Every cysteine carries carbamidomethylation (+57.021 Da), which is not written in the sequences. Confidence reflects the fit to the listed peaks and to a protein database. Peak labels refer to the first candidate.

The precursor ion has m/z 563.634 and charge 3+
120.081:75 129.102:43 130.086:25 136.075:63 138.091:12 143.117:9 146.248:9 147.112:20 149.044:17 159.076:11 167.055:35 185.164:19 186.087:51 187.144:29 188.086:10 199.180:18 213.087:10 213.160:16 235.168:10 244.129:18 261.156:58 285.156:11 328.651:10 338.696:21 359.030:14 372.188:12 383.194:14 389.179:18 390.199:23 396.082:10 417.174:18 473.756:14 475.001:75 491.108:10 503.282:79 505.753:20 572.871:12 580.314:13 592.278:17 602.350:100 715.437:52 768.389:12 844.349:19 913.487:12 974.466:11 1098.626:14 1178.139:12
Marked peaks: 120.08 -> immonium F, 129.10 -> y1-H2O, 130.09 -> y1-NH3, 147.11 -> y1, 159.08 -> int. TG, 185.16 -> int. IV-CO, 186.09 -> b2, 213.09 -> int. PD, 213.16 -> int. IV, 244.13 -> y2-NH3, 261.16 -> y2, 372.19 -> y3-H2O, 383.19 -> int. PDGL, 390.20 -> y3, 417.17 -> b4-NH3, 503.28 -> y4, 592.28 -> b6, 602.35 -> y5, 715.44 -> y6, 844.35 -> b9-NH3, 974.47 -> b10
Best hit: ANFTGTPDGLIVIENK - 99%
Mods: none | Monoisotopic mass: 1687.8781 Da | Intensity explained: 59% | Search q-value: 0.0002 | From protein: RagB/SusD domain protein (Fjoh_0404, A5FMX2) | Position in protein: 115-130 | Species: Flavobacterium johnsoniae | Order not shown by the fragments: A1-N2, F3-T6, P7-L10

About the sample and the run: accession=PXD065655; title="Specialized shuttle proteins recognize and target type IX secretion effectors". Sample organism: Flavobacterium johnsoniae. Conditions of this sample: strain: CJ1827 (streptomycin-resistant derivative of ATCC 17061); material: cell lysate; medium: Casitone Yeast Extract (CYE); extract: anti-GFP co-immunoprecipitation after DSSO cross-linking. Protein digestion was performed with trypsin. Instrument of acquisition: Q Exactive Plus. These are deconvoluted peaks, so an ion of higher charge, the precursor included, can appear at its 1+ m/z.